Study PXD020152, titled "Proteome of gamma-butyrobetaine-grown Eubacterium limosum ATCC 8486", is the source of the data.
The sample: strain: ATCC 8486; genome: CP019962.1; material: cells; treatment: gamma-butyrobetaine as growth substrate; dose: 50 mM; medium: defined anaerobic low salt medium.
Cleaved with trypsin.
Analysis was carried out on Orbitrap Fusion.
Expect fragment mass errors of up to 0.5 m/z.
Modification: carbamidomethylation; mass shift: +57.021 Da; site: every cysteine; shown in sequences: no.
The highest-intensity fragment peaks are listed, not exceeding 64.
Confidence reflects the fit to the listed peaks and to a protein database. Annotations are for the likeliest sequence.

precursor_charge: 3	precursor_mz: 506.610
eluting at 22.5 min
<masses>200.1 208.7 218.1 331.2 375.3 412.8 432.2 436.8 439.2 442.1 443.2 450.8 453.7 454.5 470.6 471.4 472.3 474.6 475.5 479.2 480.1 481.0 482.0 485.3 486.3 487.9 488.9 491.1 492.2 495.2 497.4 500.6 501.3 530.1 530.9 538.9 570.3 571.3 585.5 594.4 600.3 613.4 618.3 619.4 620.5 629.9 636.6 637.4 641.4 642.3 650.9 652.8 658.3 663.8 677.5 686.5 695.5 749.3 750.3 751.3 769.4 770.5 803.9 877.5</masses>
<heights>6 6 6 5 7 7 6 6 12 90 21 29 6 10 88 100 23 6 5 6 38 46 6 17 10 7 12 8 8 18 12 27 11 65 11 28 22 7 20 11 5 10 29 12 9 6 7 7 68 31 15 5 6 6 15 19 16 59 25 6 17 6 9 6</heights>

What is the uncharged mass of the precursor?
M = (m/z − 1.00728) × 3 = 1516.808 Da.

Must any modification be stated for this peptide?
No, nothing to report.

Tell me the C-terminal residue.
K (lysine).

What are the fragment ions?
218.1  y2 +AK
331.2  y3 +L
432.2  y4 +T
618.3  y6 +DA
749.3  y7 +M
375.3  y7^2
877.5  y8 +K
439.2  y8^2
538.9  y10^2 +QA
652.8  y12^2 +ID
442.1  b4
570.3  b5 +Q
641.4  b6 +A
769.4  b7 +K
450.8  b8^2 +M
594.4  b11^2 +DAT
650.9  b12^2 +L
686.5  b13^2 +A
200.1  y2-H2O
485.3  y5-H2O
600.3  y6-H2O
585.5  b11-H2O^2
677.5  b13-H2O^2
500.6  precursor-H2O^3
443.2  b4+i
571.3  b5+i
619.4  y6+i
642.3  b6+i
750.3  y7+i
770.5  b7+i

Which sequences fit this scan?
GRIDQAKMDATLAK (confidence 0.99)

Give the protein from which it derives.
3-hydroxybutyryl-CoA dehydrogenase (B2M23_01185, A0AAC9QR95), residues 55 to 68.

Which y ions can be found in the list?
y2, y3, y4, y6, y7, y8, y10 and y12.

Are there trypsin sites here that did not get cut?
Cleavage did not occur after R2 and K7; the total is 2.